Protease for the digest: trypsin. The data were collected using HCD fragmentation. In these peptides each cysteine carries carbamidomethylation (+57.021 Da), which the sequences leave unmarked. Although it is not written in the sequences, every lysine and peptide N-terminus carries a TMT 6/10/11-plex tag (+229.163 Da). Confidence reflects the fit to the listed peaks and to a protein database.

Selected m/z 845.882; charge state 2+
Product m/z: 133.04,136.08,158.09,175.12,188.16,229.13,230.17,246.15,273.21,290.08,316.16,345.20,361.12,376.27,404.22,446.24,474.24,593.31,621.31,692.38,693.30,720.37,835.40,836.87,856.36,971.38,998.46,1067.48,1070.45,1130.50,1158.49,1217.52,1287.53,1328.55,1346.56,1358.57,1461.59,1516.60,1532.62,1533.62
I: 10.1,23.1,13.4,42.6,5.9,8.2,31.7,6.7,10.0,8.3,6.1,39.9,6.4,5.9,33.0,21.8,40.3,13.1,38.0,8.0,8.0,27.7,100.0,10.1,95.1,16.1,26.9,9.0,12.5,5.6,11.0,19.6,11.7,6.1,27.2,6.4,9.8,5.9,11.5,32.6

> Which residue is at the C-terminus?
Arginine, i.e. R.

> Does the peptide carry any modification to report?
The answer is no.

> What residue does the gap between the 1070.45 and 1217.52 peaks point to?
The separation is 147.07, consistent with phenylalanine (F) at residue mass 147.07.

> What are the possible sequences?
DEFVDYCEASAR
Probability correct: 0.99

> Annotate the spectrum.
175.12: y1, 246.15: y2, 404.22: y4, 693.30: y6, 856.36: y7, 971.38: y8, 1070.45: y9, 1217.52: y10, 1346.56: y11, 345.20: b1, 474.24: b2, 621.31: b3, 720.37: b4, 835.40: b5, 998.46: b6, 1158.49: b7, 1287.53: b8, 1358.57: b9, 158.09: y1-NH3, 229.13: y2-NH3, 316.16: y3-NH3, 1328.55: y11-H2O, 446.24: a2, 593.31: a3, 692.38: a4, 1130.50: a7, 836.87: parent-H2O++, 290.08: int. CE, 361.12: int. CEA, 133.04: Imm-C(cam), 136.08: Imm-Y, 230.17: cleaved tag

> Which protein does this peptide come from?
Uncharacterized protein (CHLRE_12g498200v5, A8JGK2), residues 133 to 144.